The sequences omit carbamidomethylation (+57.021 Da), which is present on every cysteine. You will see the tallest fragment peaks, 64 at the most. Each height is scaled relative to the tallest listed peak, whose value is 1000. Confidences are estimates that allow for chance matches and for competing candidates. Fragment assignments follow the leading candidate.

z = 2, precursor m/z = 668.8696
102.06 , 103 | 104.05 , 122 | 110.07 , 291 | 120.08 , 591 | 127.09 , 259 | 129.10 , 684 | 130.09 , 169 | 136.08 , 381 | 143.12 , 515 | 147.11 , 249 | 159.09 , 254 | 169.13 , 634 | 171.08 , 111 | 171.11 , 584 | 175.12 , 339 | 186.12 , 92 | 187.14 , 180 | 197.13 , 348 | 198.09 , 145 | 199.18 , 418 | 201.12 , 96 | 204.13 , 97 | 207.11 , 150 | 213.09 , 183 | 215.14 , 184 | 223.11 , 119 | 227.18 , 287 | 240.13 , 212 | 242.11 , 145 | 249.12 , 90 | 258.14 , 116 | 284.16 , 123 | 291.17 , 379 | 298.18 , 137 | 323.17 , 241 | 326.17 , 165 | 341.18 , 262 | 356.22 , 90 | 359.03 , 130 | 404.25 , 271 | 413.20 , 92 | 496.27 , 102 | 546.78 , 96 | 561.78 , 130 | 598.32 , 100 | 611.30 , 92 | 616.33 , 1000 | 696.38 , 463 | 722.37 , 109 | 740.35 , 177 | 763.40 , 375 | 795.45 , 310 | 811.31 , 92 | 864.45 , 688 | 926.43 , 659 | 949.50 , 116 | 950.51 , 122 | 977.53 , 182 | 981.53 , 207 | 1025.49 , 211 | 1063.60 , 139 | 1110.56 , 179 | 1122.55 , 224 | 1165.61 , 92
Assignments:
y1 147.11
y2 204.13
y3 291.17
y4 404.25
y6 616.33
y7 763.40
y8 864.45
y9 977.53
y11 1165.61
b2 171.11
b3 258.14
y1-H2O 129.10
y1-NH3 130.09
y2-H2O 186.12
y6-H2O 598.32
b3-H2O 240.13
b4-H2O 341.18
a2 143.12
int(PDI) 326.17
int(PDIS) 413.20
imm F 120.08
Peptide: VASTITFPDISGK picked at isotope +1
Match probability: 0.90
Modifications: none
Molecular formula: C60H98N14O20
Theoretical neutral mass: 1334.7082 Da
Share of listed intensity explained: 43%
Observed mass: 1335.725 Da (M+1 peak)
Residues whose order the peaks leave open: V1-A2, P8-D9
Further peaks fit a co-eluting peptide: LLEWVGHDVLR, charge 2, m/z 668.87; its peaks: y1 175.12, b2 227.18, b3 356.22, y6 696.38, y7 795.45, y8 981.53, y9 1110.56

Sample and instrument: Taxonomy: Dreissena polymorpha. Proteins were subjected to digestion with trypsin. Instrument of acquisition: Q Exactive.